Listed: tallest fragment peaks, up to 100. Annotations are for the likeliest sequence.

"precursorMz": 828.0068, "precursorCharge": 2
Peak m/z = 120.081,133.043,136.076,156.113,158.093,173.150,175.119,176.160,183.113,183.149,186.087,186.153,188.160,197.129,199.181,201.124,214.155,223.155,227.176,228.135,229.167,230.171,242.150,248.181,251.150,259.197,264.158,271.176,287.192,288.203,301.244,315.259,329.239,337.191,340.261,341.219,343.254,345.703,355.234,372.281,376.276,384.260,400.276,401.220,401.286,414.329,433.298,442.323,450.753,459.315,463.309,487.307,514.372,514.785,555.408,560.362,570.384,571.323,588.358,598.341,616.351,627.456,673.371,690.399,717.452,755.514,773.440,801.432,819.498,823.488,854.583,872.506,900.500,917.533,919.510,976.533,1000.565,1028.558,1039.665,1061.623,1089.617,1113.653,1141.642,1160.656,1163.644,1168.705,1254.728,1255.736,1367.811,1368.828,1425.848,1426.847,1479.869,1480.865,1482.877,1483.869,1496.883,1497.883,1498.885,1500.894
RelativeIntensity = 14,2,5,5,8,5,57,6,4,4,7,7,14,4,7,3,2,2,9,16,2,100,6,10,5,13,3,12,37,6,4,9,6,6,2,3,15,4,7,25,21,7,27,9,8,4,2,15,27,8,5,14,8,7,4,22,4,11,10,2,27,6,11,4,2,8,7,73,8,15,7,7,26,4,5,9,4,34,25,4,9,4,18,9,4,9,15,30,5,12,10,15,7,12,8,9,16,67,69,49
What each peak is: 175.119 is y1, 288.203 is y2, 401.286 is y3, 514.372 is y4, 627.456 is y5, 755.514 is y6, 854.583 is y7, 1039.665 is y9, 1168.705 is y10, 1255.736 is y11, 1368.828 is y12, 287.192 is b1, 400.276 is b2, 487.307 is b3, 616.351 is b4, 673.371 is b5, 801.432 is b6, 900.500 is b7, 1028.558 is b8, 1141.642 is b9, 1254.728 is b10, 1367.811 is b11, 158.093 is y1-NH3, 271.176 is y2-NH3, 384.260 is y3-NH3, 598.341 is b4-H2O, 259.197 is a1, 372.281 is a2, 459.315 is a3, 588.358 is a4, 773.440 is a6, 872.506 is a7, 1000.565 is a8, 1113.653 is a9, 819.498 is precursor-NH3++, 183.113 is int(LS-H2O), 186.087 is int(GQ), 199.181 is int(LL-CO), 201.124 is int(LS), 214.155 is int(QL-CO), 227.176 is int(LL), 228.135 is int(QV), 242.150 is int(QL), 340.261 is int(LLL), 341.219 is int(VQL), 355.234 is int(QLL), 230.171 is cleaved tag
Top hit: [TMT6plex]-GLSEGQVQLLLLR
Confidence: 99%
Formula: C71[13C]4H132N19[15N]O21
Theoretical neutral mass: 1653.9980 Da
Precursor error: +0.6 ppm
Explained intensity: 56%
Bonds covered: 12 of 12
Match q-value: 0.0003
Source protein: Brefeldin A-inhibited guanine nucleotide-exchange protein 3 (ARFGEF3, Q5TH69)
Precursor neutral mass: 1653.999 Da
Residues the ladder does not order: none

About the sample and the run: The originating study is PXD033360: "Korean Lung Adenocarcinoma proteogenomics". Taxon: Homo sapiens. Recorded for this sample: material: lung tissue; clinical group: never-smoker lung adenocarcinoma without EGFR or ALK alteration; extract: tryptic peptides, high-pH reversed-phase fraction, global proteome; fraction: 12. Protease used: trypsin. MS/MS on Q Exactive, fragmentation by HCD.